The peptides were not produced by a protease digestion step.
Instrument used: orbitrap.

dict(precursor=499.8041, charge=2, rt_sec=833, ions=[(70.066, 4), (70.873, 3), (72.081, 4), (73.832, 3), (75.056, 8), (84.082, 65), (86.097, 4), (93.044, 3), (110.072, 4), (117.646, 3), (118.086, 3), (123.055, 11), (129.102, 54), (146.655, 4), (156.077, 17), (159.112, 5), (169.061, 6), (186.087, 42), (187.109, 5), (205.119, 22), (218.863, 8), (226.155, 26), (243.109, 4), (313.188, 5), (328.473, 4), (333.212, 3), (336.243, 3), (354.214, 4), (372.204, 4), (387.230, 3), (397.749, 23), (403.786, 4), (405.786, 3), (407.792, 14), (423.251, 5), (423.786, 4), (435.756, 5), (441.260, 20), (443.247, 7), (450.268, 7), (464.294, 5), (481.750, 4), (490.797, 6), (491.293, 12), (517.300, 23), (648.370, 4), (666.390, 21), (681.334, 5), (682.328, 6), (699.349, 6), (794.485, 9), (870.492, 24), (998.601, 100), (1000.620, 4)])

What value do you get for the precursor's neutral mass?
The value is 997.594 Da, the product of (m/z − 1.00728) and 2.

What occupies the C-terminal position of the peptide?
V (valine).

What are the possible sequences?
KPKQPSKSV, near certain, 99%

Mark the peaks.
118.086 → y1
205.119 → y2
333.212 → y3
517.300 → y5
387.230 → y7++
870.492 → y8
435.756 → y8++
226.155 → b2
666.390 → b6
794.485 → b7
397.749 → b7++
441.260 → b8++
187.109 → y2-H2O
336.243 → b3-H2O
464.294 → b4-H2O
490.797 → p-H2O++
491.293 → p-NH3++
998.601 → p
313.188 → int(PSK)
354.214 → int(PKQ)
70.066 → imm. P
72.081 → imm. V
84.082 → imm. K-NH3

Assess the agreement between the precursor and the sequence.
With a calculated m/z of 499.8033, the error comes to +1.6 ppm.

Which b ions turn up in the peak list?
b2, b6, b7 and b8.

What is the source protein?
Protein bicaudal C homolog 1 (BICC1, Q9H694), residues 387 to 395.

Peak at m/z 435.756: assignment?
m/z 435.756: y8++, the last 8 residues (PKQPSKSV), charge 2+.